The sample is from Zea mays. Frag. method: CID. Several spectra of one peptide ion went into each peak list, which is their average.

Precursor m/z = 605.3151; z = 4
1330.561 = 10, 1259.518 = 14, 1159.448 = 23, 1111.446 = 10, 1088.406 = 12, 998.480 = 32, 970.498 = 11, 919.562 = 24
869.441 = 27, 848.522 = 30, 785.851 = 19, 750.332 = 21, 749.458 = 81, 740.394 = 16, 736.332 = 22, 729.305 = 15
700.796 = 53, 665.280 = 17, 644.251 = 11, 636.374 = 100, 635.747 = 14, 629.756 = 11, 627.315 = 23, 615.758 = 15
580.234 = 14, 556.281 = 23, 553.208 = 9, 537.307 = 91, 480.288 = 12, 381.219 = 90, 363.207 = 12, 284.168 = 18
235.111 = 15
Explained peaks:
284.168  y2+ +HK
381.219  y3+ +P
480.288  y4+ +V
537.307  y5+ +G
636.374  y6+ +V
749.458  y7+ +L
848.522  y8+ +V
919.562  y9+ +A
700.796  b12++
750.332  b13++ +V
785.851  b14++ +A
363.207  y3-H2O+
235.111  int PH
Peptide call: IQAFEC(cam)VHDGWGVAVLVGVPHK, 0.90
Modifications: carbamidomethylation on C6
Calculated mass: 2417.2314 Da
Backbone bonds with an ion: 9 of 21
Source protein: Alcohol dehydrogenase 1 (ADH1, P00333)
Order not shown by the fragments: I1-G12, H21-K22